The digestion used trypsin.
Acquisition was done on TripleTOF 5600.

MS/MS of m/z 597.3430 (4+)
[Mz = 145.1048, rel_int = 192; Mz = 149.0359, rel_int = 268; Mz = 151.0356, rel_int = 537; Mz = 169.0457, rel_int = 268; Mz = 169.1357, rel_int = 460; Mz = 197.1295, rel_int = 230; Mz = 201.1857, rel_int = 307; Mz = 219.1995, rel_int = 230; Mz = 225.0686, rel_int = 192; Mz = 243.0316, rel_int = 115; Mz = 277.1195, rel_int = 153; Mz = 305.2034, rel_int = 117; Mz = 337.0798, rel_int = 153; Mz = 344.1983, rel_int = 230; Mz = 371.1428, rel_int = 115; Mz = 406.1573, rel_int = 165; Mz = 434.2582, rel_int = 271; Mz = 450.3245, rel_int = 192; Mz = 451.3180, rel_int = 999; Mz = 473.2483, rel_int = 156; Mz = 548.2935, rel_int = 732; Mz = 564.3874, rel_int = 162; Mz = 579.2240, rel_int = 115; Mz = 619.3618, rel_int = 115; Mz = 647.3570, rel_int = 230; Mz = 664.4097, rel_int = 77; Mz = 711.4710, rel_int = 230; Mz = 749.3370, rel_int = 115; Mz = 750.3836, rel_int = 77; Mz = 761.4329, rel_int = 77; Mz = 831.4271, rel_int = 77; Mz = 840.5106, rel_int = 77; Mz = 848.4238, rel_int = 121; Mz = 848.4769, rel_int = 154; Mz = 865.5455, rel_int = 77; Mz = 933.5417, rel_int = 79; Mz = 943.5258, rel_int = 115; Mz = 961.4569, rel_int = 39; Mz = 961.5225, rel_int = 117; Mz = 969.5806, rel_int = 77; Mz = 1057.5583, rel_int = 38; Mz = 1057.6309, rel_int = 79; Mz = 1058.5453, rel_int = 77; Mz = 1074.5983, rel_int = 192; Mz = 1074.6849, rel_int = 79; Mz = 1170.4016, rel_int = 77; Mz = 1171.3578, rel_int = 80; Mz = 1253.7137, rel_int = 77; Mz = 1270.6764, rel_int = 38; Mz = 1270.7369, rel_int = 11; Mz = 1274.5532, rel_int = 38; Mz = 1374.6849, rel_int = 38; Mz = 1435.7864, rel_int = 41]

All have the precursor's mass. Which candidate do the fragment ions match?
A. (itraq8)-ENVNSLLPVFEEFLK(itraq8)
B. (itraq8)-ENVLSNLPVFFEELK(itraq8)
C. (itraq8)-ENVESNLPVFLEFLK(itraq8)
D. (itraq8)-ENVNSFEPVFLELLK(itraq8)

Choose A, (itraq8)-ENVNSLLPVFEEFLK(itraq8).

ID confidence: confident
Explained peaks: y1 451.3180, b2 548.2935, b1 434.2582, b3 647.3570, internal-PVF 344.1983, y3 711.4710, b7 1074.5983, internal-FEE 406.1573, b6 961.5225, a3 619.3618, b6-H2O 943.5258, y10-NH3++ 761.4329, b5-NH3 831.4271, y4 840.5106, b9-NH3 1253.7137, b9 1270.7369